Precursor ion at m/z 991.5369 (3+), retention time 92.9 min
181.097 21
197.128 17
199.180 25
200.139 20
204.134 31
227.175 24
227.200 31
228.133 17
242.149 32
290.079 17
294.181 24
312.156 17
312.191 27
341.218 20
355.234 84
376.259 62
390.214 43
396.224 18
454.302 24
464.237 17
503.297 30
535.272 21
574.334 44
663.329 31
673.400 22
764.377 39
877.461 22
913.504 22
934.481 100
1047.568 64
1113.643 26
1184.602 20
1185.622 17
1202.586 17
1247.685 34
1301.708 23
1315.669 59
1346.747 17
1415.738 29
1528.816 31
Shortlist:
1. EC(cam)LGPLQEKFIPTIVSILGLTGAASTEK	0.90
Formula: C133H222N32O42S; Calculated monoisotopic mass: 2971.5940 Da; Precursor mass error: -1.7 ppm; Share of listed intensity explained: 41%; Backbone bonds with an ion: 12 of 27; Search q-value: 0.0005; From protein: Importin-9 (Ipo9, Q9VGP4); Position in protein: 631-658; Precursor neutral mass: 2971.589 Da
Peak annotations: 290.079 (b2) | 294.181 (int IPT-H2O) | 312.191 (int IPT) | 396.224 (int GPLQ) | 464.237 (y4) | 535.272 (y5) | 663.329 (y7) | 764.377 (y8) | 877.461 (y9) | 934.481 (y10) | 1047.568 (y11) | 1202.586 (b10) | 1247.685 (y13) | 1315.669 (b11) | 1346.747 (y14)

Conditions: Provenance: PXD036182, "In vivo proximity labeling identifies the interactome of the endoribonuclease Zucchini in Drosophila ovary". The sample material stems from Drosophila melanogaster. Sample details: material: ovary; genotype: transgenic Zucchini-TurboID; treatment: bait: Zucchini-TurboID; extract: streptavidin-enriched biotinylated peptides. Protease used: trypsin. Tandem mass spectra were obtained on Orbitrap Eclipse by means of HCD fragmentation.